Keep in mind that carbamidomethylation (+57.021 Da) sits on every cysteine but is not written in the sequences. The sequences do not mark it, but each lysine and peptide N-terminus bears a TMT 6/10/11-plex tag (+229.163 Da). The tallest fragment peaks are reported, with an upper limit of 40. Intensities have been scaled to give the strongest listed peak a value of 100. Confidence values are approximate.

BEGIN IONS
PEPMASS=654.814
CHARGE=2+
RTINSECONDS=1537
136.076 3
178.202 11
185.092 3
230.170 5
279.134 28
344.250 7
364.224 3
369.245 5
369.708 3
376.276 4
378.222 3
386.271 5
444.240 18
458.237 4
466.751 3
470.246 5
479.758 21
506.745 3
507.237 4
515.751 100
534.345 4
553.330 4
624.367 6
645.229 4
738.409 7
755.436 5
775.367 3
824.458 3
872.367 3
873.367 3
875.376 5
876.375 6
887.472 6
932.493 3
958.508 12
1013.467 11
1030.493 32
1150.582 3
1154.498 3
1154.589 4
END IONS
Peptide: RPSANCDPY, fairly confident
Elemental formula: C52[13C]4H86N15[15N]O18S | Intensity explained: 63% | Backbone bonds with an ion: 4 of 8 | Neutral mass: 1307.613 Da | Termini: one end was not made by the enzyme | Order taken from the database: P2-N5, P8-Y9
Assigned peaks: y2 = 279.134; b1 = 386.271; b5 = 755.436; b5++ = 378.222; b6++ = 458.237; b7 = 1030.493; b7++ = 515.751; b3-NH3 = 553.330; b4-NH3 = 624.367; b5-NH3 = 738.409; b5-NH3++ = 369.708; b7-NH3 = 1013.467; b7-H2O++ = 506.745; b7-NH3++ = 507.237; internal PS = 185.092; internal PSANCD = 645.229; immonium Y = 136.076; whole tag = 230.170

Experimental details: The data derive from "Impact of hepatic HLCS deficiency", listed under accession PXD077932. The sample derives from Mus musculus. The proteins had been digested by trypsin. For these measurements the instrument was Orbitrap Fusion Lumos and fragmentation was done by HCD.